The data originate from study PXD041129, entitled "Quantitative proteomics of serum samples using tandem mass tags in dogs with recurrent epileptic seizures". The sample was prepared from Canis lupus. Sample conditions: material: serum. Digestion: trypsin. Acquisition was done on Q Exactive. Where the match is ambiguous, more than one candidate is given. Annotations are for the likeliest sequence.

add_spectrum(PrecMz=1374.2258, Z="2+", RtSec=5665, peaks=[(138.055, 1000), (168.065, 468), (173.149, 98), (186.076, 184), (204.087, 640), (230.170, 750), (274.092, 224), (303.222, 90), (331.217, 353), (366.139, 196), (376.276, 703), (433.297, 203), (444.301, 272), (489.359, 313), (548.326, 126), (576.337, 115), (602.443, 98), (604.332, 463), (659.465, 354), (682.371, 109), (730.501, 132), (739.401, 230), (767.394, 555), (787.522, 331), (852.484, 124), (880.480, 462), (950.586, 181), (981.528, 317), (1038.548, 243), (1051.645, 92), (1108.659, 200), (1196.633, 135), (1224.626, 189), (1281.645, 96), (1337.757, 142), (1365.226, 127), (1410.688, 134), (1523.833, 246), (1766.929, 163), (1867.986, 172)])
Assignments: 376.28 y1; 489.36 y2; 602.44 y3; 659.47 y4; 730.50 y5; 787.52 y6; 950.59 y7; 1108.66 y9; 1337.76 y11; 1523.83 y13; 1766.93 y15; 1867.99 y16; 331.22 b1; 444.30 b2; 604.33 b3; 767.39 b4; 880.48 b5; 981.53 b6; 1038.55 b7; 1224.63 b8; 1281.65 b9; 1410.69 b10; 303.22 a1; 576.34 a3; 739.40 a4; 852.48 a5; 1196.63 a8; 1365.23 precursor-18^2+; 230.17 whole tag
First choice: (+229.16)-TLC(+57.02)YITGWGETQGTYGAGLLK(+229.16) (prob. 0.99)
Monoisotopic mass: 2746.4406 Da; Mass error: -1.3 ppm; Share of listed intensity explained: 70%; Bonds covered: 18 of 20; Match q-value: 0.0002; Protein: Plasminogen (PLG, P80009); Taxon: Canis lupus; Neutral mass: 2746.437 Da; Residues whose order the peaks leave open: T11-Q12, G13-T14